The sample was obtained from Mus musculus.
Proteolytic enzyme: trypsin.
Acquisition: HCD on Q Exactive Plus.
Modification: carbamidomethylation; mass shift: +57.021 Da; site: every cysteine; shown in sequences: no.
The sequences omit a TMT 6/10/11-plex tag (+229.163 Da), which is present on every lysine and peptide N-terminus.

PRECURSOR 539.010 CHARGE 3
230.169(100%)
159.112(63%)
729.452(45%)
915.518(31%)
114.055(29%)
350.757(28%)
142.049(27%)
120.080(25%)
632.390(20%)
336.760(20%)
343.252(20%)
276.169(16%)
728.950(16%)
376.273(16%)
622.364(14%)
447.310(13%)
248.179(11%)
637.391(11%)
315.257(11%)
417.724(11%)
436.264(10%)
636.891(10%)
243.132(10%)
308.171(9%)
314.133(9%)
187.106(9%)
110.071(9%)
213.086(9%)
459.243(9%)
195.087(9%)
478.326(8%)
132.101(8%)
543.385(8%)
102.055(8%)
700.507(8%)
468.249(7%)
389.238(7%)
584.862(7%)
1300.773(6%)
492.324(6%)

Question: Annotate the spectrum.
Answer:
230.169: cleaved tag
915.518: y6
350.757: b2^2
632.390: y4
343.252: b1
376.273: y1
447.310: y2
637.391: y7^2 isotope
315.257: a1
636.891: y7^2
700.507: b2
584.862: b6^2
492.324: b4^2

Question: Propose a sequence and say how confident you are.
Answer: LKPWGQAK
How sure: confident, 99%